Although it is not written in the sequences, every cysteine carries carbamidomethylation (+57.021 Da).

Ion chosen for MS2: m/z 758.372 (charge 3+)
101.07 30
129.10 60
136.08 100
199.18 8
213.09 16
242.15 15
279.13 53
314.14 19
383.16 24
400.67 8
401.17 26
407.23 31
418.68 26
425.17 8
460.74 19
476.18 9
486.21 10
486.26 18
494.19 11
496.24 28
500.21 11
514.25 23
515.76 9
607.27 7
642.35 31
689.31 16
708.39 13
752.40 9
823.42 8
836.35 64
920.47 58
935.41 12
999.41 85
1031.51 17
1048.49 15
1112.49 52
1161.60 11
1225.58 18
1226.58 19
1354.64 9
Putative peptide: KGGETSEM(ox)YLIQPDTSIKPY, probability 99%
Chemical formula: C100H157N23O35S
Theoretical neutral mass: 2272.0933 Da
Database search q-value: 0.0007
Organism: Mus musculus
Observed mass: 2272.094 Da
Termini: one end was not made by the enzyme
Ions assigned: 101.07 immonium Q; 136.08 immonium Y; 213.09 int PD; 242.15 int IQ; 279.13 y2; 314.14 int PDT; 401.17 int PDTS; 407.23 y3; 418.68 b8++; 460.74 y8++; 500.21 b9++; 514.25 int PDTSI; 515.76 y9-H2O++; 642.35 int PDTSIK; 689.31 b7; 708.39 y6; 823.42 y7; 836.35 b8; 920.47 y8; 935.41 b9-CH4SO; 999.41 b9; 1031.51 y9-NH3; 1048.49 b10-CH4SO; 1112.49 b10; 1225.58 b11; 1226.58 b11 M+1

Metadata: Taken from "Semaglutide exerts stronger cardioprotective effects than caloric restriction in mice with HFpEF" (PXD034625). The sample was prepared from Mus musculus. Recorded for this sample: material: blood plasma. The protease here was trypsin. How were the ions fragmented? By HCD.